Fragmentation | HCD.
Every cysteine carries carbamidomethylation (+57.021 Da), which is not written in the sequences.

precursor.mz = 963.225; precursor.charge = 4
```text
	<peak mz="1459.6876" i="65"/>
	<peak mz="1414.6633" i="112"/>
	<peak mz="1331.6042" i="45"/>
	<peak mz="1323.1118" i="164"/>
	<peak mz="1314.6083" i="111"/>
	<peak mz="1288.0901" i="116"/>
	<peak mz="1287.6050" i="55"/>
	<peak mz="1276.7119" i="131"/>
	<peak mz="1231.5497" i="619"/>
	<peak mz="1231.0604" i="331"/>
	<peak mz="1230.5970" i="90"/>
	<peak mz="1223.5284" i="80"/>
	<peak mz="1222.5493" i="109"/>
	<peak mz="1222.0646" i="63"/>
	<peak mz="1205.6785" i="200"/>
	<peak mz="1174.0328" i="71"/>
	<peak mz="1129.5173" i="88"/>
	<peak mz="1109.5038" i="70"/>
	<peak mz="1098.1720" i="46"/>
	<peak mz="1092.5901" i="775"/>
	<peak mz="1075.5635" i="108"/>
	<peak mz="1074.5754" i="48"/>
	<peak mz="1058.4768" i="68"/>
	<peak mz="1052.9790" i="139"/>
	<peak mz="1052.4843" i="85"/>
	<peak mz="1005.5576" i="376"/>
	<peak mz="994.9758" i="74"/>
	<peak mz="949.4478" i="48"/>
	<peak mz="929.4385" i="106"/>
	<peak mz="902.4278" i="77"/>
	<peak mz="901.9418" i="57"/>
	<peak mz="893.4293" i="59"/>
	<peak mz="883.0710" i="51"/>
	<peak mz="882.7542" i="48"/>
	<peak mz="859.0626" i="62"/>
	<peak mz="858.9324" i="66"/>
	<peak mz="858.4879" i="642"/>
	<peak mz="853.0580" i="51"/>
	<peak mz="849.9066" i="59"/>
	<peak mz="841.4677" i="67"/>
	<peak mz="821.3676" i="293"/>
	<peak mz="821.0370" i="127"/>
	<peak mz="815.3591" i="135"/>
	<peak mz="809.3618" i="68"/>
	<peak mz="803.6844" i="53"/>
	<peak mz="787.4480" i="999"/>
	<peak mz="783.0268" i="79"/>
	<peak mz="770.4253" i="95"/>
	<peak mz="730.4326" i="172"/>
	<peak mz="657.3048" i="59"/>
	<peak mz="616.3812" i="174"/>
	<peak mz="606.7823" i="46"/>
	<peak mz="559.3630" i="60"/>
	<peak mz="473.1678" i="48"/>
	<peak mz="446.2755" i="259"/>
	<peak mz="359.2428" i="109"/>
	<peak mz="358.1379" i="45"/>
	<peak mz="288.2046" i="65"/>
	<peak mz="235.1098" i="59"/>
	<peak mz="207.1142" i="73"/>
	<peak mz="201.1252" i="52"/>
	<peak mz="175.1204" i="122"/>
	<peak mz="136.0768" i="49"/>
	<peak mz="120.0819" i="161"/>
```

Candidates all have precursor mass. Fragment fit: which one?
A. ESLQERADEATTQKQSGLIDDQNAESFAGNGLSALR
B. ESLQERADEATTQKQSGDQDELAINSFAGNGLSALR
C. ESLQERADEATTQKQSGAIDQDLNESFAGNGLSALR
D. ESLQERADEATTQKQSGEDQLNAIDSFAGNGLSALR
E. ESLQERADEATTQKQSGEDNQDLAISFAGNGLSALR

Option E: ESLQERADEATTQKQSGEDNQDLAISFAGNGLSALR.

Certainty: 99%
Peak annotations: {"imm F": 120.0819, "y(1)": 175.1204, "int SL": 201.1252, "int SF-CO": 207.1142, "int SF": 235.1098, "y(2)": 288.2046, "int DNQ": 358.1379, "y(3)": 359.2428, "y(4)": 446.2755, "int DNQD": 473.1678, "y(5)": 559.3630, "b(11)-H2O²⁺": 606.7823, "y(6)": 616.3812, "b(12)-H2O²⁺": 657.3048, "y(7)": 730.4326, "y(8)-NH3": 770.4253, "y(8)": 787.4480, "b(22)³⁺": 821.0370, "b(22)³⁺+i": 821.3676, "y(9)-NH3": 841.4677, "b(15)-NH3²⁺": 849.9066, "y(9)": 858.4879, "b(16)-NH3²⁺": 893.4293, "b(16)²⁺": 901.9418, "b(8)": 929.4385, "b(18)²⁺": 994.9758, "y(10)": 1005.5576, "b(19)²⁺": 1052.4843, "b(19)²⁺+i": 1052.9790, "b(9)": 1058.4768, "y(11)-H2O": 1074.5754, "y(11)-NH3": 1075.5635, "y(11)": 1092.5901, "b(20)²⁺": 1109.5038, "b(10)": 1129.5173, "y(12)": 1205.6785, "b(22)-H2O²⁺": 1222.0646, "b(22)-NH3²⁺": 1222.5493, "b(22)²⁺": 1231.0604, "y(13)": 1276.7119, "b(23)²⁺": 1287.6050, "b(24)-NH3²⁺": 1314.6083, "b(24)²⁺": 1323.1118, "b(12)": 1331.6042, "b(26)-NH3²⁺": 1414.6633, "b(13)": 1459.6876}